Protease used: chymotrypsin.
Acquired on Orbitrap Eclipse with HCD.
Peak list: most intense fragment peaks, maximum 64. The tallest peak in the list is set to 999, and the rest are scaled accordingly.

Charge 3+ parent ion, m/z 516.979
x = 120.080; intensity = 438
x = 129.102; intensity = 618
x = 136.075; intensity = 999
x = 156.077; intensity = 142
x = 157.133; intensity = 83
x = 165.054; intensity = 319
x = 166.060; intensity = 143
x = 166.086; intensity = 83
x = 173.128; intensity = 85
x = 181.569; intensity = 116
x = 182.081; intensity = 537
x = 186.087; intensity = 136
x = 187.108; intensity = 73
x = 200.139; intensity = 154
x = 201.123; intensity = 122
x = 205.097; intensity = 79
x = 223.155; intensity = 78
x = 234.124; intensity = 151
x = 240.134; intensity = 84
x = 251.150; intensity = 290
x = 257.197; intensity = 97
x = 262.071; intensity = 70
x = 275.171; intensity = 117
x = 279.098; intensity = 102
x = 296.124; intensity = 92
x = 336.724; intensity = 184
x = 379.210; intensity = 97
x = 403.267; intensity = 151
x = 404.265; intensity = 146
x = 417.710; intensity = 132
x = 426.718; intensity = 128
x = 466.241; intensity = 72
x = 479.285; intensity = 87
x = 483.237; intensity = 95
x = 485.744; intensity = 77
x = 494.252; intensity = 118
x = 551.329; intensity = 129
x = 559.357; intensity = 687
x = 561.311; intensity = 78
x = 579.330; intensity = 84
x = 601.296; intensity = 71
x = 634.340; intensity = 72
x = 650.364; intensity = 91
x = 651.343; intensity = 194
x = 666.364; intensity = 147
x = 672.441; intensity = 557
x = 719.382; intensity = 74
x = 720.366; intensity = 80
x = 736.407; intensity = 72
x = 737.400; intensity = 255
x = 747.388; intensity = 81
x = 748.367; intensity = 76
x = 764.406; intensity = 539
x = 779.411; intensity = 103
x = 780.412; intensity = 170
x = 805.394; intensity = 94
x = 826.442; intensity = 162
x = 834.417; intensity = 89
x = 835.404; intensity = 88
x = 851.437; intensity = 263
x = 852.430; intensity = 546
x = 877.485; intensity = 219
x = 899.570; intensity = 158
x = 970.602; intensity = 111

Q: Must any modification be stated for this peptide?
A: None.

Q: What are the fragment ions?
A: y3 = 275.17 | y4 = 403.27 | y6 = 559.36 | y7 = 672.44 | y7++ = 336.72 | y10 = 899.57 | y11 = 970.60 | y15+++ = 479.29 | b2 = 251.15 | b3 = 379.21 | b4 = 466.24 | b5 = 579.33 | b6 = 650.36 | b8 = 764.41 | b9 = 877.49 | y1-H2O = 129.10 | y2-H2O = 200.14 | y2-NH3 = 201.12 | b5-H2O = 561.31 | a2 = 223.16 | a5 = 551.33 | a8 = 736.41 | int(AGG) = 186.09

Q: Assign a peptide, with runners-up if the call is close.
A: IHQSLAGGIIGVKGAK - 0.99